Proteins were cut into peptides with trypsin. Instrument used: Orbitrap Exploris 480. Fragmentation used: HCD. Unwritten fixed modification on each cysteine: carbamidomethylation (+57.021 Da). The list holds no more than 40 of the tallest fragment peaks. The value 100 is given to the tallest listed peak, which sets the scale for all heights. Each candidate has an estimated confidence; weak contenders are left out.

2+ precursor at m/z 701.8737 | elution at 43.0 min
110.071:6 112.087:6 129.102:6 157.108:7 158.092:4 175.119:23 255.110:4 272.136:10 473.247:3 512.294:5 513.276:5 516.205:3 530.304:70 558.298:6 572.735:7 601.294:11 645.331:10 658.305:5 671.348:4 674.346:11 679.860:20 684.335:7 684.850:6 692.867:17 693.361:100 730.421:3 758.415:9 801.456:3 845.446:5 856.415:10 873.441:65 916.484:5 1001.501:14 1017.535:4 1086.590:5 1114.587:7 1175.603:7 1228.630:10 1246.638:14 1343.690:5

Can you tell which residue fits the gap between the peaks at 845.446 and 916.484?
The gap amounts to 71.038; the matching residue is alanine (A) at residue mass 71.037.

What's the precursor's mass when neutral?
Using (m/z − 1.00728) × 2, the mass is 1401.733 Da.

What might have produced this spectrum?
RAGTTASLDQLNR, high, 99%

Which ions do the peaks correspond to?
- Imm-R-NH3, 112.087
- y1-H2O, 157.108
- y1-NH3, 158.092
- y1, 175.119
- y2-NH3, 272.136
- y4-H2O, 512.294
- y4-NH3, 513.276
- y4, 530.304
- b6, 558.298
- b7, 645.331
- p-H2O^2, 692.867
- p-NH3^2, 693.361
- a8, 730.421
- b8, 758.415
- y7, 845.446
- b9-NH3, 856.415
- b9, 873.441
- y8, 916.484
- b10, 1001.501
- y9, 1017.535
- a11, 1086.590
- b11, 1114.587
- y11, 1175.603
- b12, 1228.630
- y12, 1246.638

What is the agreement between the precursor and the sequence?
Expected m/z 701.8735; deviation +0.3 ppm.

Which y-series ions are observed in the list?
y1, y4, y7, y8, y9, y11 and y12.